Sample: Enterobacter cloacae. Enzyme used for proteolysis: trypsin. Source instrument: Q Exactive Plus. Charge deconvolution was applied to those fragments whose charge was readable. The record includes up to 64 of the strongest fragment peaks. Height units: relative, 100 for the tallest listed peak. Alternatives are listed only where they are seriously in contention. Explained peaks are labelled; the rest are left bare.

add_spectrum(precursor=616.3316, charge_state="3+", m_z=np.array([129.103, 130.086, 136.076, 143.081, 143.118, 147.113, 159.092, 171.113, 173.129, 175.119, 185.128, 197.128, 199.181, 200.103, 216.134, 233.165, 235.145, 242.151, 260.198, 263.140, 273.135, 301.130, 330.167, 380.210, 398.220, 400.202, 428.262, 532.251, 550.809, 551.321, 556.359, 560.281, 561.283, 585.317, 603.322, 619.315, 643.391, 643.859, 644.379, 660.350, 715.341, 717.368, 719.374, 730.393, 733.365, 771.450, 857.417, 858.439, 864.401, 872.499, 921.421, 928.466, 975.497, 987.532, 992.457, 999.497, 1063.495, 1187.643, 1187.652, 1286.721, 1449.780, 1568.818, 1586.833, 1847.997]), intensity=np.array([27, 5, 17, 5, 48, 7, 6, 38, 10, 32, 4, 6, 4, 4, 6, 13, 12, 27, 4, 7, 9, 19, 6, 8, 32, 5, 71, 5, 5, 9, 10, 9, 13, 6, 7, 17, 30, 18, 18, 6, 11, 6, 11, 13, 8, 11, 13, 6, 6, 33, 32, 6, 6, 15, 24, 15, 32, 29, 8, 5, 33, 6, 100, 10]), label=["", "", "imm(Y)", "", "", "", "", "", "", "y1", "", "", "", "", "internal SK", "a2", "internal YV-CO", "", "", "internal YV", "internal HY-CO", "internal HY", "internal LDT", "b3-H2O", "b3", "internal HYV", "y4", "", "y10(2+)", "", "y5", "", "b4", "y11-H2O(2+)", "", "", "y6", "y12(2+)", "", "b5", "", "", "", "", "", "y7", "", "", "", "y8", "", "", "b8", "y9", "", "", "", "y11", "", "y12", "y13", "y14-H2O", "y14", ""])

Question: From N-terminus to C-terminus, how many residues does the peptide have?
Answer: Residues: 16.

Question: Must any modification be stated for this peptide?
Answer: No, nothing to report.

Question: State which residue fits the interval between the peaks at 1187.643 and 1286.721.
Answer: The residue matching the gap of 99.078 is valine (V), residue mass 99.068.

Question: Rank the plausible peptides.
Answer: FLHYVSLDTQSKPGVR
Assignment confidence: 0.99
Alternative assignments: none close